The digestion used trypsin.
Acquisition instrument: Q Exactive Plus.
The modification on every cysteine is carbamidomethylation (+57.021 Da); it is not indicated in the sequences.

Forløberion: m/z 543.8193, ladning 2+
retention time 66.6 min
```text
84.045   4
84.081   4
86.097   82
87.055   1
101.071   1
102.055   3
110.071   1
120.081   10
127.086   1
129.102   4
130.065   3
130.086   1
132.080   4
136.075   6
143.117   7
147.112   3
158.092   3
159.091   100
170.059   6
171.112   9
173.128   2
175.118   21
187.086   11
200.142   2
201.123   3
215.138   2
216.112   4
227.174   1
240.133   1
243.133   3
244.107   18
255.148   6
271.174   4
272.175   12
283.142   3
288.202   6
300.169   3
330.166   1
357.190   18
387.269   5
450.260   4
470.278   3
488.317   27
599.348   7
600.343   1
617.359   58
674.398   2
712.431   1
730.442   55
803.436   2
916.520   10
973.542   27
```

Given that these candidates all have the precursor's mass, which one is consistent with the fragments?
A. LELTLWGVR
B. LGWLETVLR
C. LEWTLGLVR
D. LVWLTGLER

B. Looking at matched b and y ions, we get 3 for A, 11 for B, 4 for C and 2 for D.

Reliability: 99%
Ion assignments:
159.091: immonium W
86.097: immonium L/I
617.359: y5
730.442: y6
973.542: y8
488.317: y4
175.118: y1
357.190: b3
244.107: int GW
272.175: int WL-CO
916.520: y7
171.112: b2
143.117: a2
599.348: y5-H2O
288.202: y2
387.269: y3
216.112: int GW-CO
271.174: y2-NH3
84.045: immonium E-H2O
201.123: int TV
243.133: int LE
300.169: int WL
470.278: b4
158.092: y1-NH3
102.055: immonium E
215.138: int LE-CO
173.128: int TV-CO
330.166: int ETV
712.431: y6-H2O